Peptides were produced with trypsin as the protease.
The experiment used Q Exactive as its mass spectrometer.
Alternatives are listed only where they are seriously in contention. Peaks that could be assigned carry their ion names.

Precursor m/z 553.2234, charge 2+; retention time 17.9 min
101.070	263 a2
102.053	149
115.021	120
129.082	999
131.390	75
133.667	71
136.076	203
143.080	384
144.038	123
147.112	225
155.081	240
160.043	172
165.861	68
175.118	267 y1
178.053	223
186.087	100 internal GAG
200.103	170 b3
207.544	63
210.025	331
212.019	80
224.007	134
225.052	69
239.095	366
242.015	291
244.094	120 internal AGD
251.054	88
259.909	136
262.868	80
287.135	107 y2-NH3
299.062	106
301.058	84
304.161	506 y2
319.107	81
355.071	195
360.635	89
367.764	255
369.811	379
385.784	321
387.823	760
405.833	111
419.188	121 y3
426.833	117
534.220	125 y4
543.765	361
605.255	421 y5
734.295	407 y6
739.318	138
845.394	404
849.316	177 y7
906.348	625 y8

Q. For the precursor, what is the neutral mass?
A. M = (m/z − 1.00728) × 2 = 1104.432 Da.

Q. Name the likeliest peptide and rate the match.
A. {"AGAGDEADDER": "confident"}

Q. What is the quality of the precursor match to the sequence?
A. The calculated m/z comes out at 553.2233, for an error of +0.3 ppm.

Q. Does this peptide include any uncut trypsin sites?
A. Count: 0.